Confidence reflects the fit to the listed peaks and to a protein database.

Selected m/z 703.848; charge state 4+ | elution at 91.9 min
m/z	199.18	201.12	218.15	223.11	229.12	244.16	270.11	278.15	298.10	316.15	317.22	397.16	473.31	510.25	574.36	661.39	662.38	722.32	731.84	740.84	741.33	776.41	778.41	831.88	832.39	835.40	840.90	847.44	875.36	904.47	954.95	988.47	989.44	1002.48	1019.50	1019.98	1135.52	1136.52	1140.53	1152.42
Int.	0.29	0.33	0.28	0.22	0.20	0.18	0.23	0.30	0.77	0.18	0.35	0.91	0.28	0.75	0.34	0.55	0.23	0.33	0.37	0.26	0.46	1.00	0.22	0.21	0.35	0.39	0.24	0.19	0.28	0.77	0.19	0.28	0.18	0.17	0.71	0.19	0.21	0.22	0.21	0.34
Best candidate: C[Carbamidomethyl]HVLPDLKEEDGSLSLDGADSTGVVAK
Estimated probability: 0.99
Modified residues: carbamidomethylation on C1 | Molecular formula: C118H194N32O45S | Backbone bonds with an ion: 16 of 26 | Species: Homo sapiens
Peak identities: 218.15 = y2+, 317.22 = y3+, 473.31 = y5+, 574.36 = y6+, 661.39 = y7+, 776.41 = y8+, 847.44 = y9+, 904.47 = y10+, 1019.50 = y11+, 298.10 = b2+, 397.16 = b3+, 510.25 = b4+, 722.32 = b6+, 835.40 = b7+, 740.84 = b13++, 840.90 = b15++, 954.95 = b17++, 201.12 = y2-NH3+, 1002.48 = y11-NH3+, 731.84 = b13-H2O++, 831.88 = b15-H2O++, 832.39 = b15-NH3++, 270.11 = a2+, 229.12 = int DL, 316.15 = int SLD

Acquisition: The sample comes from Homo sapiens. Experimental condition: strain: K562; treatment: none (nuclear proteome); extract: nuclear extract, FASP digest; method: label-free, SAX fractionation; fraction: SAX pH 3. Fragmentation method: HCD.